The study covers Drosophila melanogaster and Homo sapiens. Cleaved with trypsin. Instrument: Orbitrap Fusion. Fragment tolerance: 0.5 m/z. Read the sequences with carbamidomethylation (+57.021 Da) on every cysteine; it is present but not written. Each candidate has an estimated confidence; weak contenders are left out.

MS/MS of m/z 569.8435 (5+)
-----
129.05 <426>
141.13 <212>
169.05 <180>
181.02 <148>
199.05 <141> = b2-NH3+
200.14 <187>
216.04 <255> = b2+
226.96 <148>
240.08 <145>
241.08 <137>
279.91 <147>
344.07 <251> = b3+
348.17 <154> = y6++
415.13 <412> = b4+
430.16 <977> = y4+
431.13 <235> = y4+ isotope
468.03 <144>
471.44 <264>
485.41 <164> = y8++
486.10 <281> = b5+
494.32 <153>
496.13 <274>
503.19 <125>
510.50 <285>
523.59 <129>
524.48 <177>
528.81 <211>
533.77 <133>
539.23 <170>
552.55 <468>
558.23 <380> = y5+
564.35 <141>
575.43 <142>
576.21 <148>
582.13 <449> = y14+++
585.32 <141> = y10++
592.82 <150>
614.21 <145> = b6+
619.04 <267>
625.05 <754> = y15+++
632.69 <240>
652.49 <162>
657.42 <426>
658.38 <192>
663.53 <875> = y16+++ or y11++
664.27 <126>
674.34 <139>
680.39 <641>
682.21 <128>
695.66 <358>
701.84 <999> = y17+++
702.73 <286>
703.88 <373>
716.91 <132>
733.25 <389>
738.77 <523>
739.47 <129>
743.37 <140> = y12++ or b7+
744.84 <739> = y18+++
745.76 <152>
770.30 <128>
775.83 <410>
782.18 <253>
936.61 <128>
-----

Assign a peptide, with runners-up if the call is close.
SQQAAQEDDEEECRAENCHKPTGR (0.99)

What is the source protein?
Lysine-specific demethylase 5 (Kdm5, Q9VMJ7, Drosophila melanogaster), residues 1744 to 1767.

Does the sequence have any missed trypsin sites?
Uncut after R14; total 1.

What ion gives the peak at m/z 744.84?
m/z 744.84 = y18+++; the last 18 residues (EDDEEECRAENCHKPTGR), charge 3+.

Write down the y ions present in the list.
y4, y5, y6, y8, y10, y14, y15, y17 and y18.